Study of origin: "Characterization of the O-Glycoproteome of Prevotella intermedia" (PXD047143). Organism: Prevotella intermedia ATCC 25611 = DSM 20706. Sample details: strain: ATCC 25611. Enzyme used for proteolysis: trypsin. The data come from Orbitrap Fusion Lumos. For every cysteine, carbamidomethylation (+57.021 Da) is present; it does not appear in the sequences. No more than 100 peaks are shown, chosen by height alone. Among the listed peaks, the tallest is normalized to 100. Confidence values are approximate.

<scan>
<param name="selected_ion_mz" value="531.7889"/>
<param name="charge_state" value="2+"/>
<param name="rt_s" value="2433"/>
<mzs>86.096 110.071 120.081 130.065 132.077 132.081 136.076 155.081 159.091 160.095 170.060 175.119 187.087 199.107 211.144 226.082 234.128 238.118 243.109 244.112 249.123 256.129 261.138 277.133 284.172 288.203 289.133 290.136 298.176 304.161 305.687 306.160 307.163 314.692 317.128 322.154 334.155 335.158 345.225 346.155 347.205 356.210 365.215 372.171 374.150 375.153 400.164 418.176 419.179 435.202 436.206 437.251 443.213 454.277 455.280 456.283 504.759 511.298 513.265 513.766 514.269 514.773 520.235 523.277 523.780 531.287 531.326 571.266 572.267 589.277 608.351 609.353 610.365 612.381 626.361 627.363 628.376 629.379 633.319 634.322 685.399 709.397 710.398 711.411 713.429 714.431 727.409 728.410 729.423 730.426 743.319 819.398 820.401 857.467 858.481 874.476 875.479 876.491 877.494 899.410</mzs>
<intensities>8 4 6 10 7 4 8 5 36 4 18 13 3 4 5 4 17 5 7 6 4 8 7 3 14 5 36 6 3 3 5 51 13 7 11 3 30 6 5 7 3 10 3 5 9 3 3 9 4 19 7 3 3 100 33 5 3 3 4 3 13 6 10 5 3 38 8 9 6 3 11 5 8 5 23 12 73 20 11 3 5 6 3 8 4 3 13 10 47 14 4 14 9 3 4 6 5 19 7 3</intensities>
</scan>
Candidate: WFTP[Oxidation]GLGLR
ID confidence: favoured, 65%
Neutral mass: 1061.563 Da
Matched peaks: Imm-L/I = 86.096, Imm-F = 120.081, Imm-W = 159.091, Imm-W isotope = 160.095, y1 = 175.119, y2 = 288.203, a2 = 306.160, a2 isotope = 307.163, y6²⁺ = 314.692, b2 = 334.155, b2 isotope = 335.158, y3 = 345.225, y7-H2O²⁺ = 356.210, y7²⁺ = 365.215, b3 = 435.202, b3 isotope = 436.206, parent-NH3²⁺ = 523.277, parent-NH3²⁺ isotope = 523.780, y6 = 628.376, y6 isotope = 629.379, y7-H2O = 711.411, y7 = 729.423, y7 isotope = 730.426, y8-H2O = 858.481, y8 = 876.491, y8 isotope = 877.494